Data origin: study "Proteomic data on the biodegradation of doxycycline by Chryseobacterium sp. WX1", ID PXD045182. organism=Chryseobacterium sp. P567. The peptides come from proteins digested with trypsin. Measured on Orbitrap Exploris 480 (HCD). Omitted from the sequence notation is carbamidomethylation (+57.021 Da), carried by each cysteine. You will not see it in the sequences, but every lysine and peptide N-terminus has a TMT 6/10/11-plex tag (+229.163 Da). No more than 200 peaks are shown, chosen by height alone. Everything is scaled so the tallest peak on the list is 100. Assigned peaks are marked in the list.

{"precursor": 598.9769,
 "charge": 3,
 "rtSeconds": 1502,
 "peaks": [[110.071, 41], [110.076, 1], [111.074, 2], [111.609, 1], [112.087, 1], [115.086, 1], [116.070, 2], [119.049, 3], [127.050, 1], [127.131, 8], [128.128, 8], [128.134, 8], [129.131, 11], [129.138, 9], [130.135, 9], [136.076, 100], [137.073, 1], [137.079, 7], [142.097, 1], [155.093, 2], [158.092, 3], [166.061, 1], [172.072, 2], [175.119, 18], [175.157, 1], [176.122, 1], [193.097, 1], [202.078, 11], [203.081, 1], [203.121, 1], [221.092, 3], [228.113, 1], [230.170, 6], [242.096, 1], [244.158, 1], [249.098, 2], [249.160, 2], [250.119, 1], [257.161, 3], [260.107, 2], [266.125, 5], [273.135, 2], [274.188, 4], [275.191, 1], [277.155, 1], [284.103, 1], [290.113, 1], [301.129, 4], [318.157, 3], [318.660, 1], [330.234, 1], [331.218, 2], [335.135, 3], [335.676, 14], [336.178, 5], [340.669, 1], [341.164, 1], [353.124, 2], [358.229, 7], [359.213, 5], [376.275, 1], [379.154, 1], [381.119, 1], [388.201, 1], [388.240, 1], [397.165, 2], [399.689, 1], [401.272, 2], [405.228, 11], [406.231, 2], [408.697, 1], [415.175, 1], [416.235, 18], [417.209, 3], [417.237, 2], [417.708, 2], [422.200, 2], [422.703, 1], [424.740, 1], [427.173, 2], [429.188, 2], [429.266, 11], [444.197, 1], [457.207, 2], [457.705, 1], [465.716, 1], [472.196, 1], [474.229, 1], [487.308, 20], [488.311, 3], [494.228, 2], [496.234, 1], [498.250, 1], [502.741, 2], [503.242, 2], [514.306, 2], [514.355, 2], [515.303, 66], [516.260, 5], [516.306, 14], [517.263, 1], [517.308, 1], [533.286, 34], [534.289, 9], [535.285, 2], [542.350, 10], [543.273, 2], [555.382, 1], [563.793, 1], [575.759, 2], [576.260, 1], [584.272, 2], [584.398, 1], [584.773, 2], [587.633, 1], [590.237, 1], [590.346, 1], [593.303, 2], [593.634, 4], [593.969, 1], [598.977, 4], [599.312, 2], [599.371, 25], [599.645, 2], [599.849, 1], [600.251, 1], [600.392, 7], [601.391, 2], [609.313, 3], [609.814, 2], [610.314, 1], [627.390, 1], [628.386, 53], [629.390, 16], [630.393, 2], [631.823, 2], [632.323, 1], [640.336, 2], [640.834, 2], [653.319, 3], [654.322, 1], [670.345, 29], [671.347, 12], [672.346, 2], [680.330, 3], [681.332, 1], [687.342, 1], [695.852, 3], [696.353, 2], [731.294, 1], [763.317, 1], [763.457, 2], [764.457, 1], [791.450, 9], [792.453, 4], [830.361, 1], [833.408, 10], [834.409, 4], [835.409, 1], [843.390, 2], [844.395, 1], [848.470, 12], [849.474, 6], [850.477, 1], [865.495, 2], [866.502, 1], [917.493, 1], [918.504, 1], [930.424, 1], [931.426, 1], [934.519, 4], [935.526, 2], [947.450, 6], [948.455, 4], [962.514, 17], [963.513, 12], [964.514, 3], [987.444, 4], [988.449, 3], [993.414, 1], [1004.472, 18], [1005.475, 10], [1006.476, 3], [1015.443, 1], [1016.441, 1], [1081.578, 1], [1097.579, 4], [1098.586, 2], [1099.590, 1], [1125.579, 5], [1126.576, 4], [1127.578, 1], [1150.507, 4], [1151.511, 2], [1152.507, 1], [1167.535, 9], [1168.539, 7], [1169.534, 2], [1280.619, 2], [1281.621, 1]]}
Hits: unidentified
Measured neutral mass: 1793.909 Da